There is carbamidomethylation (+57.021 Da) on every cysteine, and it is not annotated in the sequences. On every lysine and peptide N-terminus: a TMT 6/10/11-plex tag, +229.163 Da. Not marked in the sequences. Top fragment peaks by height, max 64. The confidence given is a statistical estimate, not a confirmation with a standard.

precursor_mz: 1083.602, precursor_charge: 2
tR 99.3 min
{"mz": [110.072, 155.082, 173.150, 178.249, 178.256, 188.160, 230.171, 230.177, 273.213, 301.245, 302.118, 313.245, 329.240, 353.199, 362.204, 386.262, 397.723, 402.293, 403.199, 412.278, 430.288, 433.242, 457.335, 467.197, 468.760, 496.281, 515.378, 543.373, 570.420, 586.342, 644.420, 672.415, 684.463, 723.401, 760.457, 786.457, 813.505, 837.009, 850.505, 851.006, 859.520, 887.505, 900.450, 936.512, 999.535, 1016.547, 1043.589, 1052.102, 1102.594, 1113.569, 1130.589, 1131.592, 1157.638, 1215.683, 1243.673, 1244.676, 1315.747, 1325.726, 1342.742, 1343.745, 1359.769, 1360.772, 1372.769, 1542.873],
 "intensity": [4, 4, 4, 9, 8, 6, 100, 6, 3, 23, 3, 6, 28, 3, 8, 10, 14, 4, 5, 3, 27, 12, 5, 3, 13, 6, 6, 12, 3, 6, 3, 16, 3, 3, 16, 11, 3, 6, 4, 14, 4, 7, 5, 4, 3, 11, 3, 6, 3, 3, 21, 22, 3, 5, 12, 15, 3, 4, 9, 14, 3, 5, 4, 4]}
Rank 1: VTIENTENLVKP(ox)GMF (70%) / VTIENTENLVKPGM(ox)F (30%)
Protein: Efflux transporter, RND family, MFP subunit (Dhaf_4521, B8FWM4)
Location: 278-292
What each peak is, assuming the first: 467.20 (y4+), 329.24 (b1+), 430.29 (b2+), 543.37 (b3+), 672.42 (b4+), 786.46 (b5+), 887.51 (b6+), 1016.55 (b7+), 1130.59 (b8+), 1243.67 (b9+), 1342.74 (b10+), 850.51 (b11++), 412.28 (b2-H2O+), 1113.57 (b8-NH3+), 1325.73 (b10-NH3+), 301.25 (a1+), 402.29 (a2+), 515.38 (a3+), 644.42 (a4+), 1102.59 (a8+), 1215.68 (a9+), 302.12 (internal-P(ox)GM), 570.42 (internal-LVK), 684.46 (internal-NLVK), 230.17 (tag ion), 1131.59 (b8+ iso1), 1244.68 (b9+ iso1), 1343.75 (b10+ iso1)

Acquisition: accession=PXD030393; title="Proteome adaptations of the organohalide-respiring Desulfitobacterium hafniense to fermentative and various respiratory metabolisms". Sample species: Desulfitobacterium hafniense DCB-2. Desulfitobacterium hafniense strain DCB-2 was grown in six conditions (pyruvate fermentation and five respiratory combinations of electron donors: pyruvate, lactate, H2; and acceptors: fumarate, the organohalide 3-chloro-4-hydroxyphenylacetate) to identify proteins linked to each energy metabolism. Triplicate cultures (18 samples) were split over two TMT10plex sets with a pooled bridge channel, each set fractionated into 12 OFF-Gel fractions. Experimental condition: strain: DCB-2; material: cells; extract: OFF-Gel peptide fraction; fraction: 02. Cleaved with trypsin. Data were collected with HCD fragmentation on Orbitrap Fusion Lumos.